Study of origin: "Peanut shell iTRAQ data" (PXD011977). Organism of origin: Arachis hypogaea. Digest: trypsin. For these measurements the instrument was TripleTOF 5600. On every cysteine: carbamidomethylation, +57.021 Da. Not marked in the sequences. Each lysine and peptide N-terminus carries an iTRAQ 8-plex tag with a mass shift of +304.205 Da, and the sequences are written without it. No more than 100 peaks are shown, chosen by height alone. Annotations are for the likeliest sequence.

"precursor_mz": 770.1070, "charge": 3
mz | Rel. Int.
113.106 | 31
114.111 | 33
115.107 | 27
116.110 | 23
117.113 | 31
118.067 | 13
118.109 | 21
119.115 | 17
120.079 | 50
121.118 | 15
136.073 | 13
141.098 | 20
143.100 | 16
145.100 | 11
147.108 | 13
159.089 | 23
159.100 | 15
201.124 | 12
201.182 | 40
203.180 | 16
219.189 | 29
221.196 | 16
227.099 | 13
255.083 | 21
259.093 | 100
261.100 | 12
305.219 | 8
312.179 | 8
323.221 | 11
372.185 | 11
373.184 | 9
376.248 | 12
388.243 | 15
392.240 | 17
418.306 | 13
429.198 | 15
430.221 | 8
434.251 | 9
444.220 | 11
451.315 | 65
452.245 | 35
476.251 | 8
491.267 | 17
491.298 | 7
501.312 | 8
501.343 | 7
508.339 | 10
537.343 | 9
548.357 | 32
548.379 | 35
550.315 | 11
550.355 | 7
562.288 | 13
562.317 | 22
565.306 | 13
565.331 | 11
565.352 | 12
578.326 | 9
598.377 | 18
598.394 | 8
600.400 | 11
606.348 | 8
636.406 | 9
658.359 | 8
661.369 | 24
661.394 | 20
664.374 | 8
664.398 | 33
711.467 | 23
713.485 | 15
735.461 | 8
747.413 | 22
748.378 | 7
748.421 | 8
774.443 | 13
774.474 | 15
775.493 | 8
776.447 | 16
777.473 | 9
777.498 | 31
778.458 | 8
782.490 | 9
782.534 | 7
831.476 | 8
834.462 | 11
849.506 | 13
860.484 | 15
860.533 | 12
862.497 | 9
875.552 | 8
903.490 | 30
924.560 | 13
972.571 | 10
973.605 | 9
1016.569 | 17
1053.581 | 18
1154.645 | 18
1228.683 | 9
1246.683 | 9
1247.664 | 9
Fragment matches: y1 at 451.315; y2 at 598.394; y3 at 711.467; y4 at 782.490; b1 at 452.245; b2 at 565.331; b3 at 664.398; b4 at 777.473; b5 at 924.560; b6 at 1053.581; b7 at 1154.645; b3-CH4SO at 600.400; b4-CH4SO at 713.485; a2 at 537.343; a3 at 636.406; reporter at 113.106; reporter at 114.111; reporter at 115.107; reporter at 116.110; reporter at 117.113; reporter at 118.109; reporter at 119.115; reporter at 121.118
Rank 1: M[Oxidation]LVLFETPAGFALFK (high, 99%)
PTMs: oxidation on M1; Molecular formula: C97[13C]14H174N22[15N]2O26S; Theoretical neutral mass: 2307.3162 Da; Matched intensity: 29%; Bond coverage: 11 of 14; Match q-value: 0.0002